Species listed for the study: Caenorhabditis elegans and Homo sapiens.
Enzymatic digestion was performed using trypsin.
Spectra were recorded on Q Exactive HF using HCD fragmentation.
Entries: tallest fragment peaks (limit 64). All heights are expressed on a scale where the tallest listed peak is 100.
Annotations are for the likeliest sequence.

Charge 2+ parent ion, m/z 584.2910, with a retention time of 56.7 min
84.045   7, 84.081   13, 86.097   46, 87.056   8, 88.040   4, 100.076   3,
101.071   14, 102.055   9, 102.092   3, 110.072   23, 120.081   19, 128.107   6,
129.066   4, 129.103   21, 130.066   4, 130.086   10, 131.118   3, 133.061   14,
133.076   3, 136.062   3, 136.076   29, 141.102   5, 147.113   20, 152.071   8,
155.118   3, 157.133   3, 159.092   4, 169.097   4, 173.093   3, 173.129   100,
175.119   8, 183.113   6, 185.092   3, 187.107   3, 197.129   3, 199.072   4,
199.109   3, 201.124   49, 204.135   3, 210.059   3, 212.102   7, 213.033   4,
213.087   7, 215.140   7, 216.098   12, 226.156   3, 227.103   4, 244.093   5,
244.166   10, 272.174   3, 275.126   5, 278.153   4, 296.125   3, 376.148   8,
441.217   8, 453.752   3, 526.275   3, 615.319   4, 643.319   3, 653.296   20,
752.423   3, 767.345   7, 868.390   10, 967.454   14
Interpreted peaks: 147.113 y1, 278.153 y2, 441.217 y3, 653.296 y5, 767.345 y6, 868.390 y7, 967.454 y8, 201.124 b2, 129.103 y1-H2O, 130.086 y1-NH3, 183.113 b2-H2O, 173.129 a2, 185.092 internal-PD-CO, 212.102 internal-NP, 213.087 internal-PD, 216.098 internal-TN, 376.148 internal-PDY, 84.081 imm. K-NH3, 87.056 imm. N, 88.040 imm. D, 136.076 imm. Y
Candidates, best first:
- TVVTNPDYMK | secure, 99%
Mods: none; Matched intensity: 57%; Bond coverage: 7 of 9; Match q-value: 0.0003; From protein: Phosphatidylinositol transfer protein N-terminal domain-containing protein (CELE_Y54F10AR.1, Q965T2); Protein positions: 101-110; Taxon: Caenorhabditis elegans